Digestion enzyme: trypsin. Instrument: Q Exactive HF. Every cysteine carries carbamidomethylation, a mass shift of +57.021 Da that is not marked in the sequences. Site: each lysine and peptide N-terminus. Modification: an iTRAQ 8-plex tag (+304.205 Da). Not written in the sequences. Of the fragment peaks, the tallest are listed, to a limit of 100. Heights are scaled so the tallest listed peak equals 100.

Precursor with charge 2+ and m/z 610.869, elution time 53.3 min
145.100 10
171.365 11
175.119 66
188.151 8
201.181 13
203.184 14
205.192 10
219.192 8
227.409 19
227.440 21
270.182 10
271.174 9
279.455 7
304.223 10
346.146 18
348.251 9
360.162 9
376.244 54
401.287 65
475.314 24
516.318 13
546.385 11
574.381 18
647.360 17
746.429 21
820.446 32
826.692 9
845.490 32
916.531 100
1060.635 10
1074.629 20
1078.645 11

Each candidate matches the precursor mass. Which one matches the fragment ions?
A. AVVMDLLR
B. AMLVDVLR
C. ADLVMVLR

AVVMDLLR (A).

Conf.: confident, 99%
Explained peaks: 175.119 -> y1+; 271.174 -> y2-NH3+; 348.251 -> a1+; 376.244 -> b1+; 401.287 -> y3+; 475.314 -> b2+; 516.318 -> y4+; 546.385 -> a3+; 574.381 -> b3+; 647.360 -> y5+; 746.429 -> y6+; 820.446 -> b5+; 845.490 -> y7+